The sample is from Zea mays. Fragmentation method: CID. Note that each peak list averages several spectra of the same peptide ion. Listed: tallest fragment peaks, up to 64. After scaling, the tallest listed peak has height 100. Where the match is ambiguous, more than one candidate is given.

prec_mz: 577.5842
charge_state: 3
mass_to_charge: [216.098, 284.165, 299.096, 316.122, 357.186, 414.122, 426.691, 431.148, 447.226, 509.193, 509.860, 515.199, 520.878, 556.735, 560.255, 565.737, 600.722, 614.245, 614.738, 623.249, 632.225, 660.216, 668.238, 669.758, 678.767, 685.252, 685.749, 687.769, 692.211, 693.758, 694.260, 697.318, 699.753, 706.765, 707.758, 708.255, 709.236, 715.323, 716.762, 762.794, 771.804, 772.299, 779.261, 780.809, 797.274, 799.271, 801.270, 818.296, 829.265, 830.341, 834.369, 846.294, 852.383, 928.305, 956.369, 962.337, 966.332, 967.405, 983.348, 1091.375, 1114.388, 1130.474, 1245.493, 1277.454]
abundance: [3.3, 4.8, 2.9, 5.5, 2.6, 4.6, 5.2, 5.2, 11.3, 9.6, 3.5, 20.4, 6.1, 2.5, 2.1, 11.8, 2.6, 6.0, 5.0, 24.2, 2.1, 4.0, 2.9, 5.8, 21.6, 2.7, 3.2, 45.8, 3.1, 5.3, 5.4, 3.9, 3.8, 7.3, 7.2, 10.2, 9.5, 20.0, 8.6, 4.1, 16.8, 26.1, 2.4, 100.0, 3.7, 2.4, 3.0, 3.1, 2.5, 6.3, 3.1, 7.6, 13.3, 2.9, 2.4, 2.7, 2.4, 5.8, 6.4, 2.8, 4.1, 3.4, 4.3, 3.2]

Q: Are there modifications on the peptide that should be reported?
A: No.

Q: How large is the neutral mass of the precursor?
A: 1729.731 Da, i.e. (m/z − 1.00728) × 3.

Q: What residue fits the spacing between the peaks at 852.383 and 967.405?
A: For a gap of 115.022, the match is aspartate (D), with residue mass 115.027.

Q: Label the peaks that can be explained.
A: y2 284.165, y3 447.226, y5 715.323, y6 852.383, y6^2+ 426.691, y7 967.405, y8 1130.474, y8^2+ 565.737, y9 1245.493, y9^2+ 623.249, y10^2+ 687.769, y11^2+ 780.809, y11^3+ 520.878, y12^2+ 830.341, b3 357.186, y4-H2O 560.255, y8-H2O^2+ 556.735, y9-H2O^2+ 614.245, y9-NH3^2+ 614.738, y10-H2O^2+ 678.767, y11-H2O^2+ 771.804, y11-NH3^2+ 772.299, internal WE 316.122, internal WED 431.148

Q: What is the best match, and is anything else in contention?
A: AVWEDYDHHMYHK (prob. 99%)